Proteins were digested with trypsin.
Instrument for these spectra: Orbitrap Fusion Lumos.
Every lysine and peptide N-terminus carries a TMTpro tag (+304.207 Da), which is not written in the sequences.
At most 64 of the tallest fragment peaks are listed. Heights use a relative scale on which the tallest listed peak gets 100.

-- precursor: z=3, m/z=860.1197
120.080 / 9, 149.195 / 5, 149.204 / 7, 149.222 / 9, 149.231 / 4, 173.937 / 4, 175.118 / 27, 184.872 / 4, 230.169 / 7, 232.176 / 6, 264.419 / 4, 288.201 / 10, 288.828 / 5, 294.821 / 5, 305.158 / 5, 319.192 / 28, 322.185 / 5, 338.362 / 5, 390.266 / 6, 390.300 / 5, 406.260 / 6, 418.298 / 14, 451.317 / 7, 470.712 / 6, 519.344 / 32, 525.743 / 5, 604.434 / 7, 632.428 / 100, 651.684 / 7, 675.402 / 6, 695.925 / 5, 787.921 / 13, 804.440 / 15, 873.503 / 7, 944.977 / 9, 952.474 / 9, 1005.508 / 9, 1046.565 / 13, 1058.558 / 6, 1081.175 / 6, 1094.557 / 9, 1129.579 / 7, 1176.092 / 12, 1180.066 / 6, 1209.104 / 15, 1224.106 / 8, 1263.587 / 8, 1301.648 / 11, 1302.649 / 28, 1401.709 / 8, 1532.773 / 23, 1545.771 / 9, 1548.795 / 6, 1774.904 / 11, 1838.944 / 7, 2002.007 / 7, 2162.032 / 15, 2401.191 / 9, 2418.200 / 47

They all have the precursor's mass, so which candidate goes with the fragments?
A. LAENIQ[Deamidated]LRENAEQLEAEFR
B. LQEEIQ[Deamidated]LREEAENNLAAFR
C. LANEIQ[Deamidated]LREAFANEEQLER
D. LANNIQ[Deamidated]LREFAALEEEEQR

Choice B, LQEEIQ[Deamidated]LREEAENNLAAFR. b and y ion matches: 3 for A, 12 for B, 2 for C and 2 for D.

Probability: 0.98
Fragment matches: {"120.080": "immonium F", "175.118": "y1", "305.158": "y2-NH3", "322.185": "y2", "390.300": "a1", "418.298": "b1", "675.402": "b3", "804.440": "b4", "952.474": "y16++", "1005.508": "y9", "1046.565": "b6", "1263.587": "y11", "1532.773": "y13", "1774.904": "y15", "2002.007": "b14"}